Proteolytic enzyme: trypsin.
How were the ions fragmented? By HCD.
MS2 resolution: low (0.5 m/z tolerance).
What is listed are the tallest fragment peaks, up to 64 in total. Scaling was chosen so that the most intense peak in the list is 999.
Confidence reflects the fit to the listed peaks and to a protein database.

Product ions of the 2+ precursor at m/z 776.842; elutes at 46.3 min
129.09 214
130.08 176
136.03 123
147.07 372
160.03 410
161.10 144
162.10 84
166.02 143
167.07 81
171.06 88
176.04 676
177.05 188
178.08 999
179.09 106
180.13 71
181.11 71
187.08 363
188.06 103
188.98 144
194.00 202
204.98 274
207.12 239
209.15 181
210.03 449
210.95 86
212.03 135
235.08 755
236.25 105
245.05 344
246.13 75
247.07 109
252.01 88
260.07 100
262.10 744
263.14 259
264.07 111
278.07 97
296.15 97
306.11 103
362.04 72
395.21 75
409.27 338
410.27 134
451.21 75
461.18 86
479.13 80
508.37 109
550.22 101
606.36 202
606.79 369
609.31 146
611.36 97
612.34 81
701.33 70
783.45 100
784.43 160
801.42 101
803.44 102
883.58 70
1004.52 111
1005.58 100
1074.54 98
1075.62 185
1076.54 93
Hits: {"EDPHAC[+57.0215]YATVFDK": "almost certain"}
Observed mass: 1551.669 Da
Order not fixed by the main ion series: E1-D2, C6-A8
Peak annotations:
- y1-H2O+, 129.09
- Imm-Y, 136.03
- y1+, 147.07
- b2+, 245.05
- y2+, 262.10
- y3+, 409.27
- a4+, 451.21
- b4-H2O+, 461.18
- b4+, 479.13
- y4+, 508.37
- b5+, 550.22
- y10++, 606.36
- y5+, 609.31
- y9+, 1074.54